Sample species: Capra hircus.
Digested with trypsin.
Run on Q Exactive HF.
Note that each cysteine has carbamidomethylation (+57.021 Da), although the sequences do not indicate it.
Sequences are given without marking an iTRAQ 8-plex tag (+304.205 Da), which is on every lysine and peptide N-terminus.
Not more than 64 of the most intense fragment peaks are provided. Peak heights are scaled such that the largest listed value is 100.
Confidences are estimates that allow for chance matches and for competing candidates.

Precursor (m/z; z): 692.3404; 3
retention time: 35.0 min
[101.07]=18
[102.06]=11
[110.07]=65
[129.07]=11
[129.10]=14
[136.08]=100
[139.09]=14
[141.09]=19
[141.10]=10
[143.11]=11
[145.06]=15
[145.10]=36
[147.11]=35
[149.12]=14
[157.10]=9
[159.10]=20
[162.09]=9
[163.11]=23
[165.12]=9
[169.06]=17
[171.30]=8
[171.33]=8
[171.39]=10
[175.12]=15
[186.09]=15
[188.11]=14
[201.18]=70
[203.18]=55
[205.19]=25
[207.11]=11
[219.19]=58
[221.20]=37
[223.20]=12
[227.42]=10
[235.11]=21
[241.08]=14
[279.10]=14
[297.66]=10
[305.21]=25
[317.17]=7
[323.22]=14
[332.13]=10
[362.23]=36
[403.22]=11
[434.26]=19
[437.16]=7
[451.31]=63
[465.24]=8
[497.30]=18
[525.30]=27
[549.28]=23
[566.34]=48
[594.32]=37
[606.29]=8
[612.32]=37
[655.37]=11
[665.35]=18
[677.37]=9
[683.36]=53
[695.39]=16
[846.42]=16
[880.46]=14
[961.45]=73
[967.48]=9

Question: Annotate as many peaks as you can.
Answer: 451.31 = y1 +K | 566.34 = y2 +D | 695.39 = y3 +E | 880.46 = y5 +GQ | 967.48 = y6 +S | 362.23 = b1 +G | 525.30 = b2 +Y | 612.32 = b3 +S | 683.36 = b4 +A | 846.42 = b5 +Y | 961.45 = b6 +D | 677.37 = y3-H2O | 403.22 = y4-H2O^2+ | 549.28 = y7-NH3^2+ | 606.29 = y8-H2O^2+ | 594.32 = b3-H2O | 665.35 = b4-H2O | 497.30 = a2 | 655.37 = a4 | 145.06 = int SG | 186.09 = int GQ | 101.07 = imm Q | 102.06 = imm E | 136.08 = imm Y | 305.21 = cleaved tag

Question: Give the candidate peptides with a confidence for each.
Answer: GYSAYDFSGQEDK, probability 99%

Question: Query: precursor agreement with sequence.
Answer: Calc. m/z 692.3441, error -5.3 ppm.

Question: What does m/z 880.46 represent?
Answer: At m/z 880.46 the ion is y5, which denotes the last 5 residues (GQEDK), charge 1+.